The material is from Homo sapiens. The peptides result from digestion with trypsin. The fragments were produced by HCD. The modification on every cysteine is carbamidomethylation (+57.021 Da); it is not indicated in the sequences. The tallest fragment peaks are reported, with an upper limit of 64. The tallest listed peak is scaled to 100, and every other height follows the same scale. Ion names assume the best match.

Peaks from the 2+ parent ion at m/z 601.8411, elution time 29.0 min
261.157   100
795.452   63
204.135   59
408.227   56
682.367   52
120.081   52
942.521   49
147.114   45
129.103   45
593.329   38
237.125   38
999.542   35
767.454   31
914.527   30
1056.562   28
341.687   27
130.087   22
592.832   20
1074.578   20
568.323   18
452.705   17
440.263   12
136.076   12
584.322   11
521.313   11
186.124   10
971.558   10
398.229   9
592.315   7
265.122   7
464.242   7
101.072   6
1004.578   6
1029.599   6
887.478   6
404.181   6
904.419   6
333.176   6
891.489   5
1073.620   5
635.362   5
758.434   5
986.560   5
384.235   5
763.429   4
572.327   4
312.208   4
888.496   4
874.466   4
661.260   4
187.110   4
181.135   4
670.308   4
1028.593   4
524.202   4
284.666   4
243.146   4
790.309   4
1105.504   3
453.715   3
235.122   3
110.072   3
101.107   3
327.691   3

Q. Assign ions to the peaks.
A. 147.114 -> y1 | 204.135 -> y2 | 261.157 -> y3 | 408.227 -> y4 | 521.313 -> y5 | 312.208 -> b2 | 440.263 -> b3 | 568.323 -> b4 | 682.367 -> b5 | 341.687 -> b5^2 | 795.452 -> b6 | 398.229 -> b6^2 | 942.521 -> b7 | 999.542 -> b8 | 1056.562 -> b9 | 129.103 -> y1-18 | 130.087 -> y1-17 | 186.124 -> y2-18 | 187.110 -> y2-17 | 243.146 -> y3-18 | 333.176 -> b5-17^2 | 767.454 -> a6 | 914.527 -> a7 | 592.832 -> precursor-18^2 | 593.329 -> precursor-17^2 | 101.072 -> Imm-Q | 101.107 -> Imm-K | 120.081 -> Imm-F

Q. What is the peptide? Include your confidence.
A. [Acetyl]-RLQQNLFGGK
Est. probability: 99%

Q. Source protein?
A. Thyroglobulin (TG, P01266), residues 466 to 475.